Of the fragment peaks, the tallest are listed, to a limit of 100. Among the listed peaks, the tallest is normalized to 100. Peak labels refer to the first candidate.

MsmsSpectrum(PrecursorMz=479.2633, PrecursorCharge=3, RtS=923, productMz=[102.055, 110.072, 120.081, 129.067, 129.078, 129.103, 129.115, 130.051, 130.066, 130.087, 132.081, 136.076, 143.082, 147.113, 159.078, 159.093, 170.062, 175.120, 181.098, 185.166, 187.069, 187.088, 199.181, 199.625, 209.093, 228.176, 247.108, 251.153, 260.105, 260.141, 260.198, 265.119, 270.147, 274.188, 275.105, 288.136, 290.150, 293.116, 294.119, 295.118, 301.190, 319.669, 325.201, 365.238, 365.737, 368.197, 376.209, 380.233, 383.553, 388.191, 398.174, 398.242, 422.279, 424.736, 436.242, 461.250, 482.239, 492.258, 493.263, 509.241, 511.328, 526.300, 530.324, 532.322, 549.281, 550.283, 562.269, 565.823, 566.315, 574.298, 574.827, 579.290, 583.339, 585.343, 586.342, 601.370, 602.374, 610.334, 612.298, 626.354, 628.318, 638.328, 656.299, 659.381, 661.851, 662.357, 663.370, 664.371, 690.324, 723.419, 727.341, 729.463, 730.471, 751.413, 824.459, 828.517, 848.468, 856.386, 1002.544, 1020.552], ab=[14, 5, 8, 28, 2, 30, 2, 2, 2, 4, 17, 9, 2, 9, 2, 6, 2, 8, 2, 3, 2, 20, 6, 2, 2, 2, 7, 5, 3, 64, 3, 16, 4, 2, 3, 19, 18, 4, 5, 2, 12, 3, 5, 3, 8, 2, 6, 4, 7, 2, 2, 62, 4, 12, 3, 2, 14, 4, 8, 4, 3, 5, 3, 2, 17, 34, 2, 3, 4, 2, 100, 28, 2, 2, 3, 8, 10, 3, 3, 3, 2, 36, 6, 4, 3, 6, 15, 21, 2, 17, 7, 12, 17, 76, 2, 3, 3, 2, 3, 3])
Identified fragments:
ion	m/z
Imm-E	102.06
y1-H2O	129.10
Imm-R	129.12
y1-NH3	130.09
y1	147.11
Imm-W	159.09
y4 2+	199.63
a2	260.14
b2	288.14
y3	301.19
internal PAR	325.20
y4-H2O	380.23
y11 3+	383.55
y4	398.24
y5	511.33
y10 2+	526.30
y11-H2O 2+	565.82
y11-NH3 2+	566.32
y11 2+	574.83
internal PARPSE	638.33
y8	824.46
Suggested sequence: TWPARPSEIPPGK, 99%
Chemical formula: C66H102N18O18
Calculated mass: 1434.7619 Da
Error: +4.3 ppm
Intensity explained: 40%
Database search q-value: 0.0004
Source protein: UDP-N-acetylmuramoyl-tripeptide--D-alanyl-D-alanine ligase (murF, A0A8S0WHS8)
Position in protein: 77-89
Observed mass: 1434.768 Da
Probable co-eluting peptide: IHEEFAEPGSYR, charge 3, m/z 478.90; its peaks: y1 175.12, b2 251.15, y4 482.24, b4 509.24, y5 579.29, b6 727.34, b7 856.39

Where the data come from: The biological material was derived from Acididesulfobacillus acetoxydans. Conditions of this sample: strain: DSM 29876; material: cells; medium: anoxic basal medium with glycerol and yeast extract; time: mid-exponential phase; treatment: nitrate as electron acceptor (20 mM nitrate). Digestion enzyme: trypsin. MS/MS on Orbitrap Exploris 480, fragmentation by HCD.